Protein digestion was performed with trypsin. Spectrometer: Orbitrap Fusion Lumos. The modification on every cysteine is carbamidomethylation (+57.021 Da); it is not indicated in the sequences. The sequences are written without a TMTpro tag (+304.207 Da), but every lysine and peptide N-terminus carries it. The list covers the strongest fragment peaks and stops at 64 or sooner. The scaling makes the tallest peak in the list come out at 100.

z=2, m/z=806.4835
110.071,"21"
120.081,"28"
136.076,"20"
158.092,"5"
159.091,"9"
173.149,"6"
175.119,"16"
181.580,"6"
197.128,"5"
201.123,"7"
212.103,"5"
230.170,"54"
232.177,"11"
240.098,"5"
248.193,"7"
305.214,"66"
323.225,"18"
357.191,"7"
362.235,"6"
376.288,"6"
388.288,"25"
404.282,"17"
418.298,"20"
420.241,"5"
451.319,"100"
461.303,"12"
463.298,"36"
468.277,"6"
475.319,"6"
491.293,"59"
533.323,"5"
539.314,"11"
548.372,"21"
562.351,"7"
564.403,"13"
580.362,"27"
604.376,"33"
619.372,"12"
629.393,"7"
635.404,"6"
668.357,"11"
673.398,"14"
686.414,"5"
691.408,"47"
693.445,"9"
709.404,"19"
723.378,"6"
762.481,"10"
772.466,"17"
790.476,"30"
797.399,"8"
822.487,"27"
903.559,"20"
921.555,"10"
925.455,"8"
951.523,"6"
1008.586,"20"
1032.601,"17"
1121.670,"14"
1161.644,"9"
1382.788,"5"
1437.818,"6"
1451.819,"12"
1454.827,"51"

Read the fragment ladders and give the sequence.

With a charge of 2+, the precursor at m/z 806.4835 amounts to 1610.952 Da as a neutral molecule.

y ions in order from the C-terminus, measured from water plus a proton (19.018):
y1 451.319: +432.301 = K(+304.21)
y2 580.362: +129.043 = E
y3 709.404: +129.042 = E
y4 822.487: +113.083 = L/I
y5 921.555: +99.068 = V
y6 1008.586: +87.031 = S
y7 1121.670: +113.084 = L/I
From the last y ion up to MH+: 490.29 = W with the terminal +304.21

b-ion ladder, read starting at the N-terminus, from a single proton (1.007):
b1 491.293: +490.286 = W with the terminal +304.21
b2 604.376: +113.083 = L/I
b3 691.408: +87.032 = S
b4 790.476: +99.068 = V
b5 903.559: +113.083 = L/I
b6 1032.601: +129.042 = E
b7 1161.644: +129.043 = E
Whole peptide (MH+, less water) minus the last b ion: 432.31 = K(+304.21)

Peptide: WLSVLEEK | calculated mass: 1610.953 Da. Caveat: nothing in these steps tells L from I.

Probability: 0.99
Interpreted peaks:
y1 451.319
y2 580.362
y3 709.404
y4 822.487
y5 921.555
y6 1008.586
y7 1121.670
b1 491.293
b2 604.376
b3 691.408
b4 790.476
b5 903.559
b6 1032.601
b7 1161.644
y2-H2O 562.351
b3-H2O 673.398
b4-H2O 772.466
a1 463.298
a4 762.481
internal LS 201.123
imm W 159.091
intact tag 305.214